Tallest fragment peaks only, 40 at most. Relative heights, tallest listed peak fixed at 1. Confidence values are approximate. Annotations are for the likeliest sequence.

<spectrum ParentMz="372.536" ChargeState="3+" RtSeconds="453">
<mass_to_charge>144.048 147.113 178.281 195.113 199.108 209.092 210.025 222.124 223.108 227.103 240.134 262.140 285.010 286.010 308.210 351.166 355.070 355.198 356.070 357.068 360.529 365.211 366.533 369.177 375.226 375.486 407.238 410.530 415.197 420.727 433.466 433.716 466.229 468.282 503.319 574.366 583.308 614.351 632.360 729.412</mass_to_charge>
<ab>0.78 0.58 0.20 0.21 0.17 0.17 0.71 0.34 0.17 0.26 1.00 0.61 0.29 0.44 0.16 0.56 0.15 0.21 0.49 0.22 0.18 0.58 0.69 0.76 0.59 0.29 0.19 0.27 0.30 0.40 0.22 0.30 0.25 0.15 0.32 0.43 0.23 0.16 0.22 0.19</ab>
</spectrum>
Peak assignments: 147.113 [y1], 199.108 [int(EP-CO)], 209.092 [int(EP-H2O)], 227.103 [int(EP)], 240.134 [b2-H2O], 262.140 [y2], 355.198 [int(KEP)], 365.211 [y6++], 366.533 [parent-H2O+++], 369.177 [b3-H2O], 375.226 [y3], 420.727 [y7-H2O++], 466.229 [b4-H2O], 468.282 [int(PEKL)], 503.319 [y4], 583.308 [int(PEKLD)], 614.351 [y5-H2O], 632.360 [y5], 729.412 [y6]
Proposed peptide: EKEPEKLDK
ID confidence: 0.99
Formula: C48H82N12O18
Calculated monoisotopic mass: 1114.5870 Da
Matched intensity: 52%
Backbone bonds with an ion: 6 of 8
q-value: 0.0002
Neutral mass: 1114.586 Da

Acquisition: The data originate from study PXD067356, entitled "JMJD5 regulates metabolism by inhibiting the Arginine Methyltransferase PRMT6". Organisms in this study: Homo sapiens and Mus musculus. The sample: genotype: JMJD5 catalytically dead mutant. Proteins were digested with trypsin. The fragmentation method was HCD, and the measurements were made on Orbitrap Fusion Lumos.